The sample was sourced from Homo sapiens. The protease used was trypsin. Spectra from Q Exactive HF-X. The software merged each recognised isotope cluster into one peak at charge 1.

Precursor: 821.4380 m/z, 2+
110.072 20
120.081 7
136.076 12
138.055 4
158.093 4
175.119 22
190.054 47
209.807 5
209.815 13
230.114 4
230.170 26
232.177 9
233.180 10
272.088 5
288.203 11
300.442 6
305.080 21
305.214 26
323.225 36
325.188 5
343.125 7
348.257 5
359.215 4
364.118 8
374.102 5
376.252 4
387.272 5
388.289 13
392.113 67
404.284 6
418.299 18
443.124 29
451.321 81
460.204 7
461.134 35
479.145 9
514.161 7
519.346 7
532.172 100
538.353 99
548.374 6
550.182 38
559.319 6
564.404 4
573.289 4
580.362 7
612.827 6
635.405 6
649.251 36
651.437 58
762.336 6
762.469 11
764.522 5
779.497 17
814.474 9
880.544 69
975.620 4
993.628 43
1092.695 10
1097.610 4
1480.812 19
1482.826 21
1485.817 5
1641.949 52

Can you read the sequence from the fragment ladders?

The precursor is at m/z 821.4380, its charge is 2+, and its neutral mass is 1640.861 Da.

y series from the C-terminal end, starting value H2O + H+ (19.018):
y1 451.321: +432.303 = K(+304.21)
y2 538.353: +87.032 = S
y3 651.437: +113.084 = L/I
y4 779.497: +128.060 = Q
y5 880.544: +101.047 = T
y6 993.628: +113.084 = L/I
y7 1092.695: +99.067 = V
What remains between the final y ion and the whole peptide (MH+)? 549.17 = a gap, not read here

b series | from N-terminus | start H+ (1.007):
b1 190.054: +189.047 = M(+15.99) with the terminal +42.01
b2 305.080: +115.026 = D
b3 392.113: +87.033 = S
b4 479.145: +87.032 = S
b5 550.182: +71.037 = A
b6 649.251: +99.069 = V
b7 762.336: +113.085 = L/I

The spectrum matches [Acetyl]-M[Oxidation]DSSAVITQISK[TMTpro], whose calculated mass is 1640.862 Da. These steps cannot tell L from I.

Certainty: confident, 99%
Peak identities:
451.321: y1 +K[TMTpro]
538.353: y2 +S
651.437: y3 +I
779.497: y4 +Q
880.544: y5 +T
993.628: y6 +I
1092.695: y7 +V
190.054: b1 +[Acetyl]-M[Oxidation]
305.080: b2 +D
392.113: b3 +S
479.145: b4 +S
550.182: b5 +A
649.251: b6 +V
762.336: b7 +I
762.469: y4-NH3
975.620: y6-H2O
374.102: b3-H2O
461.134: b4-H2O
532.172: b5-H2O
364.118: a3
230.114: int(TQ)
305.214: tag ion